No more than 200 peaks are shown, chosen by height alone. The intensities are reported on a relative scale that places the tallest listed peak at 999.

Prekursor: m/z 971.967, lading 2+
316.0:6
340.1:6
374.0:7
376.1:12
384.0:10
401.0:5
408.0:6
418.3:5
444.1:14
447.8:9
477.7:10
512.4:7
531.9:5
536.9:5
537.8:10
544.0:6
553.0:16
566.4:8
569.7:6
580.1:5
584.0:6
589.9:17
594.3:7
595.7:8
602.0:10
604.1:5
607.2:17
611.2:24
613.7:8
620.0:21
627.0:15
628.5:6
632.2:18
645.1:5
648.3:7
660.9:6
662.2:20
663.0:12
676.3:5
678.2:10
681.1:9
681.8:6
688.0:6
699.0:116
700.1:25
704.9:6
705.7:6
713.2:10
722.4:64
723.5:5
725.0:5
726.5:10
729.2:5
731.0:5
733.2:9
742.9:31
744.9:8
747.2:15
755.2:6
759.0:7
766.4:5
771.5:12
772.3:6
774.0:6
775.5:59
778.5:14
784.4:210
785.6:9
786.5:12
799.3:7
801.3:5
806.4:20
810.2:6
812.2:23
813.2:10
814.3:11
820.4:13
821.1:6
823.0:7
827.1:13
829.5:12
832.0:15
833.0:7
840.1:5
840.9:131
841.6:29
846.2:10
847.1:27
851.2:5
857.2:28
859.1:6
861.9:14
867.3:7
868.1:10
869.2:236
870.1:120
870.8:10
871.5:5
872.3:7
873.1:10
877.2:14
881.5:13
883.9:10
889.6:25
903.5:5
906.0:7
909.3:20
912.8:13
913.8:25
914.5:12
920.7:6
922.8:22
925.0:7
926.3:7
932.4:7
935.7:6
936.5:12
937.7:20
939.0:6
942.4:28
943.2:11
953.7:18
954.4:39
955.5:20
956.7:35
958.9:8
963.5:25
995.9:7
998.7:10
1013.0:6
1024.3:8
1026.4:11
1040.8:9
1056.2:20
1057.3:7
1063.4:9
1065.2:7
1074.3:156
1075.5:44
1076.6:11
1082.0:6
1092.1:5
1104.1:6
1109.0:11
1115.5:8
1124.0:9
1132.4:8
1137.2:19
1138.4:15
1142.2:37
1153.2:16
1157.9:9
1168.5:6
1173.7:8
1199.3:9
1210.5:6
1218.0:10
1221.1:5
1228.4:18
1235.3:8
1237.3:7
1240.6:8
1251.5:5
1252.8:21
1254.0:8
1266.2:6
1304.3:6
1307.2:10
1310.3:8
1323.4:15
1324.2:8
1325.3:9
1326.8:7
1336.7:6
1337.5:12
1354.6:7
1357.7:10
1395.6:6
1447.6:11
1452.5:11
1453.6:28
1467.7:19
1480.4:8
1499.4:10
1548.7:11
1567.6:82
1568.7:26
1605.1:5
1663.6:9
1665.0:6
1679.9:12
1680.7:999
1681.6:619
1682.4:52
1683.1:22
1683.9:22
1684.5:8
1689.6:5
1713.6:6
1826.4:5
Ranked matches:
1. [TMT6plex]-TLYDFPGNDAEDLPF (prob. 99%)
Elemental formula: C87[13C]4H128N17[15N]O29; Calculated monoisotopic mass: 1941.9199 Da; Share of listed intensity explained: 47%; Observed mass: 1941.919 Da; Residues the ladder does not order: T1-D4, P6-N8, D9-A10, E11-D12, P14-F15
Interpreted peaks:
m/z 620.0: y5
m/z 722.4: b4
m/z 723.5: b4 isotope
m/z 806.4: y7
m/z 869.2: b5
m/z 870.1: b5 isotope
m/z 1074.3: y10
m/z 1567.6: b12
m/z 1568.7: b12 isotope
m/z 1680.7: b13
m/z 1681.6: b13 isotope

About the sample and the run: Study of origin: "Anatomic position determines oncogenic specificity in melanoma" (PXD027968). Source organism: Homo sapiens. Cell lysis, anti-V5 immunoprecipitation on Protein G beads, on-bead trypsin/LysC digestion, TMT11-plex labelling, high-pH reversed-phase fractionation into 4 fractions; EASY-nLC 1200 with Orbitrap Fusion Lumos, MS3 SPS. The sample: strain: WM3918; material: melanoma cells; genotype: CRKL overexpression; extract: anti-V5 immunoprecipitation; multiplexed groups: V5-tagged CRKL bait (6 replicates) and untagged CRKL control (5 replicates). Protein cleavage by trypsin. These are CID spectra acquired on Orbitrap Fusion Lumos. Fragment masses are of low resolution, good to about 0.5 m/z.